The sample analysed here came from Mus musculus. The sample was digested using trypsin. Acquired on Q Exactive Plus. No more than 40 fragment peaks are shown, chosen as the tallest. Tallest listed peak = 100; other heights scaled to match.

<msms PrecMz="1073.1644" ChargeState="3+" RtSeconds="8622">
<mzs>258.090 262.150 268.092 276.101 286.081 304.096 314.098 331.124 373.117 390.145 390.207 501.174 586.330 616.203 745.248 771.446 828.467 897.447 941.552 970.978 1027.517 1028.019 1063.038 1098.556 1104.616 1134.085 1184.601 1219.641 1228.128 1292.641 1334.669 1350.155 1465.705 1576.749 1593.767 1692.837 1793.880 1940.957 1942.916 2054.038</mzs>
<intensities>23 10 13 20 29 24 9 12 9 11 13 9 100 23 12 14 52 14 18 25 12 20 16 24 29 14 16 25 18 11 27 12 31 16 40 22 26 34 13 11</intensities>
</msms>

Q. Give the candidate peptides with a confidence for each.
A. E[+14.0157]C[+57.0215]SQDESTAAAIFTVQMDDYLGGKPVQSR, probability 90%

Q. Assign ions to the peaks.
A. 262.150 (y2+), 276.101 (a2+), 304.096 (b2+), 331.124 (int(SQD)), 373.117 (b3-H2O+), 390.207 (y3+), 501.174 (b4-H2O+), 586.330 (y5+), 616.203 (b5-H2O+), 745.248 (b6-H2O+), 771.446 (y7+), 828.467 (y8+), 897.447 (y16++), 941.552 (y9+), 970.978 (y17++), 1027.517 (y18++), 1028.019 (y18++ isotope), 1063.038 (y19++), 1098.556 (y20++), 1104.616 (y10+), 1134.085 (y21++), 1184.601 (y22++), 1219.641 (y11+), 1228.128 (y23++), 1292.641 (y24++), 1334.669 (y12+), 1350.155 (y25++), 1465.705 (y13+), 1576.749 (y14-NH3+), 1593.767 (y14+), 1692.837 (y15+), 1793.880 (y16+), 1940.957 (y17+), 2054.038 (y18+)

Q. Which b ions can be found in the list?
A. b2.

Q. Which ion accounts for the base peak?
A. The signal at m/z 586.330 is annotated y5+: the last 5 residues (PVQSR), charge 1+.

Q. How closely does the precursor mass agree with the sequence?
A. Error +0.3 ppm vs. calculated m/z 1073.1641.

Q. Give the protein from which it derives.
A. Scinderin (Scin, Q60604), residues 69 to 97.